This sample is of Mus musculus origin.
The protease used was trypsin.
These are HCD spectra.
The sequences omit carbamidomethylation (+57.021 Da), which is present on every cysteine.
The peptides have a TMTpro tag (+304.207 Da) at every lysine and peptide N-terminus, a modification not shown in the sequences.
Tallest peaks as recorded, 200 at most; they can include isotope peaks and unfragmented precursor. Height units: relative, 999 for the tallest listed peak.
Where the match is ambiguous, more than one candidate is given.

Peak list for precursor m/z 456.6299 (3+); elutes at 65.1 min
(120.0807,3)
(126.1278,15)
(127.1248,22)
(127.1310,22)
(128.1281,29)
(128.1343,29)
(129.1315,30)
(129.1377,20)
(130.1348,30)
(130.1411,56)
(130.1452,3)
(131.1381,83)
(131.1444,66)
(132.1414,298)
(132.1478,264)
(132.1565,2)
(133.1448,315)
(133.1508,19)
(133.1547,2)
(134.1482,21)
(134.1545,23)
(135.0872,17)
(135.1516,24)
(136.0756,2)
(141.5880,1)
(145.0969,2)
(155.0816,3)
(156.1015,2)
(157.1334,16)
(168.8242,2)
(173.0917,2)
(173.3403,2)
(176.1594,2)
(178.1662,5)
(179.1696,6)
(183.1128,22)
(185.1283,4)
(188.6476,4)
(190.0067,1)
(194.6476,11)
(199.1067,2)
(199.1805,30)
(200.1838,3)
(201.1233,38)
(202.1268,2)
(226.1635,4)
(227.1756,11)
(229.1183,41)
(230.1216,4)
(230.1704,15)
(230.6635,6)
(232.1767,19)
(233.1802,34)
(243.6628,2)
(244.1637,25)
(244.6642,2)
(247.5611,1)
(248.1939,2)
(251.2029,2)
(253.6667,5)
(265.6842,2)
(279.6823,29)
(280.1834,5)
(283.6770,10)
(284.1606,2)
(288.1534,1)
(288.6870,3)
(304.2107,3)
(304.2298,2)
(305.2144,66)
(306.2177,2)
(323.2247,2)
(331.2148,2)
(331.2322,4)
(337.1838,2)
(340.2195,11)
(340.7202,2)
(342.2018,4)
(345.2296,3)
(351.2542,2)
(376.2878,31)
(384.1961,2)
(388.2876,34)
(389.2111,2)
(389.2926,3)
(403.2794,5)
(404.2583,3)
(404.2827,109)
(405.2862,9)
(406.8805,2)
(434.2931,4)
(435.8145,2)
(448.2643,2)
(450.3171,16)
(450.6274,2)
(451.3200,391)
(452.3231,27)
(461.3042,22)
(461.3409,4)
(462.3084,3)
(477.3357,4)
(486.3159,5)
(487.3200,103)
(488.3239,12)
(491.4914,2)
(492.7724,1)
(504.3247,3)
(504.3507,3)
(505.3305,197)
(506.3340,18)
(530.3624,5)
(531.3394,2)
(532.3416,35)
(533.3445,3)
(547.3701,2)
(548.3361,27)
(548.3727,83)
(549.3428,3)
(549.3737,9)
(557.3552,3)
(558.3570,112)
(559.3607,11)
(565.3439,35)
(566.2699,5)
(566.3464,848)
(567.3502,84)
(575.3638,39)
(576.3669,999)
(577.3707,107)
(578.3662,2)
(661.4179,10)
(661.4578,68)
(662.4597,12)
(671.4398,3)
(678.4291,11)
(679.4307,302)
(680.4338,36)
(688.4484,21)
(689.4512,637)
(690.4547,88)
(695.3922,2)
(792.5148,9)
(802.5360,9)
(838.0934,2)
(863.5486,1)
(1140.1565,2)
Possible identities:
1) VTAILDK: 99%
Mods: only the fixed ones; Calculated mass: 1366.8681 Da; Mass error: -0.2 ppm; Species: Mus musculus; Measured neutral mass: 1366.868 Da
Ions assigned:
ion	m/z
tag reporter	126.13
tag reporter	127.12
tag reporter	127.13
tag reporter	128.13
tag reporter	128.13
tag reporter	129.13
tag reporter	129.14
tag reporter	130.13
tag reporter	130.14
tag reporter	130.15
tag reporter	131.14
tag reporter	131.14
tag reporter	132.14
tag reporter	132.15
tag reporter	133.14
tag reporter	133.15
tag reporter	133.15
tag reporter	134.15
tag reporter	134.15
tag reporter	135.15
int. TA-CO	145.10
int. TA-H2O	155.08
int. AI-CO	157.13
int. TA	173.09
int. AI	185.13
int. IL-CO	199.18
int. IL-CO M+1	200.18
int. LD-CO	201.12
int. LD-CO M+1	202.13
y1 2+	226.16
int. IL	227.18
int. LD	229.12
int. LD M+1	230.12
y2 2+	283.68
intact tag	305.21
intact tag M+1	306.22
y3-H2O 2+	331.21
y3 2+	340.22
y3 2+ M+1	340.72
int. ILD	342.20
a1	376.29
b1	404.28
b1 M+1	405.29
y1-NH3	434.29
parent-H2O 3+	450.63
y1	451.32
y1 M+1	452.32
a2	477.34
b2-H2O	487.32
b2-H2O M+1	488.32
b2	505.33
b2 M+1	506.33
y2-H2O	548.34
a3	548.37
y2-H2O M+1	549.34
a3 M+1	549.37
b3-H2O	558.36
b3-H2O M+1	559.36
y2	566.35
y2 M+1	567.35
b3	576.37
b3 M+1	577.37
y3-H2O	661.42
a4	661.46
a4 M+1	662.46
b4-H2O	671.44
y3	679.43
y3 M+1	680.43
b4	689.45
b4 M+1	690.45
y4	792.51
b5	802.54
y5	863.55